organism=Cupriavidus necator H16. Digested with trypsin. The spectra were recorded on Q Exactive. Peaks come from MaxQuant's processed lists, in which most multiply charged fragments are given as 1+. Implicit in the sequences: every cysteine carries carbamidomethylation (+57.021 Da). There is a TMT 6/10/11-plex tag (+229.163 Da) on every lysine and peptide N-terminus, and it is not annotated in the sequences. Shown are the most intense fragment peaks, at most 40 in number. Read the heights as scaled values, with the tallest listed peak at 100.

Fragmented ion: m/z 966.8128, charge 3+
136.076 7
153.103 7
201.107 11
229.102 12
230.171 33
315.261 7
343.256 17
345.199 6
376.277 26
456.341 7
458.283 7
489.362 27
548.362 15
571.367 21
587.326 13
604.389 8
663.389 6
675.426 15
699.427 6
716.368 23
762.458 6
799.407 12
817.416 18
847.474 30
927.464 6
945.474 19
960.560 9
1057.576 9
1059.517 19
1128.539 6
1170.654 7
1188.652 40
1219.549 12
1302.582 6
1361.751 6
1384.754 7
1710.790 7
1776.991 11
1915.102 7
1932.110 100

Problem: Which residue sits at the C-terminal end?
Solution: Lysine, K.

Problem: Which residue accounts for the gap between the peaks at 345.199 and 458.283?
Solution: Gap of 113.084 observed, consistent with residue mass 113.084 for leucine or isoleucine (L/I).

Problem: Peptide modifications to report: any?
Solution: Nope.

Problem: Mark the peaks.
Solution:
- imm. Y, 136.08
- int(PM-CO), 201.11
- int(PM), 229.10
- tag ion, 230.17
- b(1), 345.20
- y(1), 376.28
- b(2), 458.28
- y(2), 489.36
- b(3), 587.33
- y(3), 604.39
- y(4), 675.43
- b(4), 716.37
- b(5)-H2O, 799.41
- b(5), 817.42
- y(6), 847.47
- b(6)-H2O, 927.46
- b(6), 945.47
- y(7), 960.56
- b(7), 1059.52
- y(9), 1188.65
- b(8), 1219.55
- b(9)-H2O, 1302.58
- b(12), 1710.79

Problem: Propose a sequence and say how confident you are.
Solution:
  DIEETQNCTINYPMIGDADLK [99%]

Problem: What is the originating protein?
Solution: Peroxiredoxin (H16_B2239, Q0JZ03), residues 83 to 103.